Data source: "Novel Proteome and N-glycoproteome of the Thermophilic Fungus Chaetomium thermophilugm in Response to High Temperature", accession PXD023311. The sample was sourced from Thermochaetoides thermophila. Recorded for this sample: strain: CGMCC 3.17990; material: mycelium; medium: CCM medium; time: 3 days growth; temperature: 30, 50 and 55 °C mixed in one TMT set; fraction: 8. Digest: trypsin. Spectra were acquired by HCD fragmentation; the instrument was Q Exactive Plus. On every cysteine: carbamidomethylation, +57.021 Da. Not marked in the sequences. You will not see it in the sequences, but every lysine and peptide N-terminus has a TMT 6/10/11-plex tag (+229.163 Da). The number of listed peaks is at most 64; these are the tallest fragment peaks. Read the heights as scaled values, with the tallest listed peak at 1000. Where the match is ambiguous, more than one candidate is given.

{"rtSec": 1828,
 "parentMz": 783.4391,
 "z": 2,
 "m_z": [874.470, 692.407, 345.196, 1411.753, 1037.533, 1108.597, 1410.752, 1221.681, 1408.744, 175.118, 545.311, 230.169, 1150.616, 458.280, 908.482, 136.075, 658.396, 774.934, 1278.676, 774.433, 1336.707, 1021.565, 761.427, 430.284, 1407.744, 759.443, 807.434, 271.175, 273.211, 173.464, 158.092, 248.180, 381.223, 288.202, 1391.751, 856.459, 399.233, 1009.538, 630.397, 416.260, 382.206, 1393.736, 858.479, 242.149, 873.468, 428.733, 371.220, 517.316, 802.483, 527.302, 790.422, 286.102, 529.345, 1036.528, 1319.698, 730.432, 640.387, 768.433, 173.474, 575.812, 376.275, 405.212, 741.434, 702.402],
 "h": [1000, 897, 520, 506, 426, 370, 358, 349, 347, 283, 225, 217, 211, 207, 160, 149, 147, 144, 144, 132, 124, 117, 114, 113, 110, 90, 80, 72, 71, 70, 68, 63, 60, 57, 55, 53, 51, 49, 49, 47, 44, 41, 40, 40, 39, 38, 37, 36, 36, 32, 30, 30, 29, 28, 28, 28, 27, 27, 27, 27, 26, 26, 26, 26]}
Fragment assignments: 175.118 is y1, 288.202 is y2, 416.260 is y3, 529.345 is y4, 692.407 is y5, 807.434 is y6, 908.482 is y7, 1021.565 is y8, 1108.597 is y9, 1221.681 is y10, 345.196 is b1, 458.280 is b2, 545.311 is b3, 658.396 is b4, 759.443 is b5, 874.470 is b6, 1037.533 is b7, 1150.616 is b8, 1278.676 is b9, 1391.751 is b10, 158.092 is y1-NH3, 271.175 is y2-NH3, 399.233 is y3-NH3, 527.302 is b3-H2O, 640.387 is b4-H2O, 741.434 is b5-H2O, 856.459 is b6-H2O, 430.284 is a2, 517.316 is a3, 630.397 is a4, 1009.538 is a7, 774.433 is precursor-H2O++, 242.149 is int IQ, 405.212 is int YIQ, 136.075 is immonium Y, 230.169 is intact tag, 774.934 is precursor-H2O++ 13C
Top hit: DISLTDYIQIR
Est. probability: 99%
Next best: none close
Molecular formula: C67[13C]4H117N16[15N]O22 | Calculated monoisotopic mass: 1564.8664 Da | Precursor error: -1.7 ppm | Organism: Chaetomium thermophilum